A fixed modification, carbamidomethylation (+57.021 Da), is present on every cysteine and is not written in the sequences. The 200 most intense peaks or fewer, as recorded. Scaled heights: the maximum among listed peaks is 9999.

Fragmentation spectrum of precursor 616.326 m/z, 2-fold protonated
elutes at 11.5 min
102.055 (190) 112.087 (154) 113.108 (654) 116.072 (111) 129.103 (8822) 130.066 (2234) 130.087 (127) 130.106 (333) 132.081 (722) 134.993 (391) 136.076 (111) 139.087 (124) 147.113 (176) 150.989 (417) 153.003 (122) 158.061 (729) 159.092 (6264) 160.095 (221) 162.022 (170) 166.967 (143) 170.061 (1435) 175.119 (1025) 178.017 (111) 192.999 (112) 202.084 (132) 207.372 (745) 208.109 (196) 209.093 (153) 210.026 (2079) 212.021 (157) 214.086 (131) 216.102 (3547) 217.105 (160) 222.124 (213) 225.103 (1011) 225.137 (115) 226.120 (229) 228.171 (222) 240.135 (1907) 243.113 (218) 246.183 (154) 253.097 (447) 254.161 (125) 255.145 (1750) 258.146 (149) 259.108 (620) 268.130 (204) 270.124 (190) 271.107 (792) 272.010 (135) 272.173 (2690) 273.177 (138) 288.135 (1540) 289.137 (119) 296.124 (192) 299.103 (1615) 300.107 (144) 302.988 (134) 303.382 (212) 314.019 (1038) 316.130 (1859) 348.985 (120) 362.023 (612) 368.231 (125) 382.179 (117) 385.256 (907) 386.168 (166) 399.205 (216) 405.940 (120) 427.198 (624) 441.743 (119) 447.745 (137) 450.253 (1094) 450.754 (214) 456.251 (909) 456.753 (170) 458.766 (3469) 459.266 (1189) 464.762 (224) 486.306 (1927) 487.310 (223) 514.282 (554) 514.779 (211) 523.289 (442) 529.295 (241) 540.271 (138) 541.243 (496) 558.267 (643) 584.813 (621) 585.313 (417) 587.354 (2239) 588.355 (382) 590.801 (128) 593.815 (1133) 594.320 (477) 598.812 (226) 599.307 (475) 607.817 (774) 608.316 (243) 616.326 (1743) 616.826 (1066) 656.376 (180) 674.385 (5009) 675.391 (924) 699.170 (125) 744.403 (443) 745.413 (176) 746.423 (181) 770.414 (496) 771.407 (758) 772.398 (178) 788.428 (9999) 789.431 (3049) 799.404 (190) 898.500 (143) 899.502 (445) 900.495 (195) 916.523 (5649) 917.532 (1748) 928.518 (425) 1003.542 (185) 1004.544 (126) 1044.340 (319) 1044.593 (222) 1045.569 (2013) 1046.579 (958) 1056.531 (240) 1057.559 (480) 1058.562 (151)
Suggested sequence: WEKNSTTLPR
ID confidence: 99%
Modified residues: none; Elemental formula: C54H86N16O17; Backbone bonds with an ion: 9 of 9; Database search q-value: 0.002; Source protein: Vasodilator-stimulated phosphoprotein (VASP, P50552); Position in protein: 310-319; Protein's organism: Homo sapiens; Measured neutral mass: 1230.637 Da; Peptide ends: one end was not made by the enzyme; Order taken from the database: none
Annotated peaks:
imm. E 102.06
imm. R-NH3 112.09
imm. W 159.09
imm. W isotope 160.10
y1+ 175.12
internal NS 202.08
internal EK-H2O 240.14
y2-H2O+ 254.16
y2-NH3+ 255.15
internal EK 258.15
y2+ 272.17
y2+ isotope 273.18
a2+ 288.14
a2+ isotope 289.14
b2+ 316.13
y3-NH3+ 368.23
y3+ 385.26
b3-NH3+ 427.20
y8-NH3++ 450.25
y8-NH3++ isotope 450.75
y8++ 458.77
y8++ isotope 459.27
y4+ 486.31
y4+ isotope 487.31
y9-H2O++ 514.28
y9++ 523.29
b4-NH3+ 541.24
b4+ 558.27
y5+ 587.35
y5+ isotope 588.36
precursor-NH3++ 607.82
precursor-NH3++ isotope 608.32
precursor++ 616.33
precursor++ isotope 616.83
y6-H2O+ 656.38
y6+ 674.39
y6+ isotope 675.39
y7-H2O+ 770.41
y7-NH3+ 771.41
y7+ 788.43
y7+ isotope 789.43
y8-NH3+ 899.50
y8+ 916.52
y8+ isotope 917.53
y9+ 1045.57
y9+ isotope 1046.58

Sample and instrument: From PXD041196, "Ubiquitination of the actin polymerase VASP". Sample from Homo sapiens. Conditions of this sample: strain: HEK293; material: immunoprecipitated Myc-VASP gel band; genotype: overexpression of Myc-tagged human VASP; treatment: MG-132; dose: 10 µM; time: 1 h; extract: Myc immunoprecipitation. Protease: trypsin. Mass spectrometer Q Exactive HF, fragmentation HCD.